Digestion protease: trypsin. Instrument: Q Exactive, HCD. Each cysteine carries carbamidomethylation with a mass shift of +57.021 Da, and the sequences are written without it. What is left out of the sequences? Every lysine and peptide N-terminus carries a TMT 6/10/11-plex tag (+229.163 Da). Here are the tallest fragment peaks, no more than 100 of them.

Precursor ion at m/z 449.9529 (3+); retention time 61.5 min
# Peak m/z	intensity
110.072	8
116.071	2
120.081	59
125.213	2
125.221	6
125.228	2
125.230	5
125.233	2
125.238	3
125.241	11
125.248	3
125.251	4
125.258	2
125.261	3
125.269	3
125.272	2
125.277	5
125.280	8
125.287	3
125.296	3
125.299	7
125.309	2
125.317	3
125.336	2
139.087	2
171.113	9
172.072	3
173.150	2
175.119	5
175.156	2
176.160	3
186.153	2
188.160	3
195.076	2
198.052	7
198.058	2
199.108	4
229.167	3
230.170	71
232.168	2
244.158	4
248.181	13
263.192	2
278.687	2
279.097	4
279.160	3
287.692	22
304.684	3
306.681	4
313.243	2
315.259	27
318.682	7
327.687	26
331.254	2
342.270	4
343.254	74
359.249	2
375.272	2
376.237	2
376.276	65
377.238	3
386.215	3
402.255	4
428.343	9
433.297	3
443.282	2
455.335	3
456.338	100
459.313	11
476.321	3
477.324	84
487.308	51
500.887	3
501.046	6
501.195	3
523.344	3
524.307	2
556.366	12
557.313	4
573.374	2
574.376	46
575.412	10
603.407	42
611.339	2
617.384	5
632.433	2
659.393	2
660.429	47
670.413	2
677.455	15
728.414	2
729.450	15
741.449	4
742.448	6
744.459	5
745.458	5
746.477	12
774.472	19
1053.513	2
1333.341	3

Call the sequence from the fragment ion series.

Given a precursor m/z of 449.9529 and a charge of 3+, the neutral mass equals 1346.837 Da.

y series, C-terminal end first, starting from the mass of water plus a proton (19.018):
y1 376.276: +357.258 = K(+229.16)
y2 477.324: +101.048 = T
y3 574.376: +97.052 = P
Between the last y ion and the whole peptide (MH+): 773.47 = unidentified residues

b series (read from the N-terminus; start 1.007, a proton):
b1 343.254: +342.247 = L/I with the terminal +229.16
b2 456.338: +113.084 = L/I
b3 603.407: +147.069 = F
b4 660.429: +57.022 = G
b5 774.472: +114.043 = N
How far from the last b ion to MH+ minus water? 555.36 = unidentified residues

Peptide matched to the spectrum: ILFGNPTK, computed mass 1346.833 Da. These steps cannot tell L from I.

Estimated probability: 99%
Ions assigned: 376.276 (y1) | 477.324 (y2) | 574.376 (y3) | 287.692 (y3 2+) | 343.254 (b1) | 456.338 (b2) | 603.407 (b3) | 660.429 (b4) | 774.472 (b5) | 359.249 (y1-NH3) | 459.313 (y2-H2O) | 556.366 (y3-H2O) | 278.687 (y3-H2O 2+) | 670.413 (y4-H2O) | 728.414 (y5-NH3) | 315.259 (a1) | 428.343 (a2) | 575.412 (a3) | 632.433 (a4) | 746.477 (a5) | 171.113 (internal PT-CO) | 172.072 (internal GN) | 199.108 (internal PT) | 120.081 (immonium F) | 230.170 (tag ion)